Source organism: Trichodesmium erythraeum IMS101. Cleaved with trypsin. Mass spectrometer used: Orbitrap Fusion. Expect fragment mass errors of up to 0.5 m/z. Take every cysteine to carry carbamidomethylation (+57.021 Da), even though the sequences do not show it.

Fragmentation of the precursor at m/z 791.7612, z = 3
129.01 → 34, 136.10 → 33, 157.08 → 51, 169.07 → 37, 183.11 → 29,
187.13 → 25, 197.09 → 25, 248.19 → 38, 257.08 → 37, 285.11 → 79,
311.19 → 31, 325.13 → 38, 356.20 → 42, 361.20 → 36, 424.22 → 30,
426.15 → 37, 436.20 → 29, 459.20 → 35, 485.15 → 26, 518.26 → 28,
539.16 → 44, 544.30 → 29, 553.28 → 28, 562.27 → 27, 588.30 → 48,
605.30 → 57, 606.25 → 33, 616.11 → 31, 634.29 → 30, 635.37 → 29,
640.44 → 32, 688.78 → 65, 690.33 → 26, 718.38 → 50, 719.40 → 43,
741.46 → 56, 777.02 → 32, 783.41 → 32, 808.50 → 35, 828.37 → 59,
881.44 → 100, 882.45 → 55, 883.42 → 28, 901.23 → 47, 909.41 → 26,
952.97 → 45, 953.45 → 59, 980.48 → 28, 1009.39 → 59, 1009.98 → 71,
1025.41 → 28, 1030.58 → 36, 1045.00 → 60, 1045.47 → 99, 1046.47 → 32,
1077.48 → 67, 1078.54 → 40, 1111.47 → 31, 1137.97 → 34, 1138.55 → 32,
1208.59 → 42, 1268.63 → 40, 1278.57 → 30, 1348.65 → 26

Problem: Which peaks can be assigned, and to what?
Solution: y2+ +TK at 248.19, y3+ +L at 361.20, y5+ +DE at 605.30, y6+ +L at 718.38, y7+ +Y at 881.44, y8+ +V at 980.48, y9+ +P at 1077.48, y12+ +LAS at 1348.65, y16++ at 909.41, y17++ +S at 953.45, y18++ +L at 1009.98, y19++ +A at 1045.47, y21++ +GQ at 1137.97, b2+ +VG at 157.08, b3+ +Q at 285.11, b4+ +A at 356.20, b10+ at 1025.41, b11+ +L at 1138.55, b16++ at 828.37, a3+ at 257.08, a2+ or y1-H2O+ at 129.01, imm(Y) at 136.10, y7+ iso1 at 882.45, y9+ iso1 at 1078.54

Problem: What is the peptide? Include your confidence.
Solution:
1. VGQALSTRPDLASPVYLDELTK, 0.99

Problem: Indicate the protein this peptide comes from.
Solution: ABC-1 (Tery_3296, Q10ZC0), residues 126 to 147.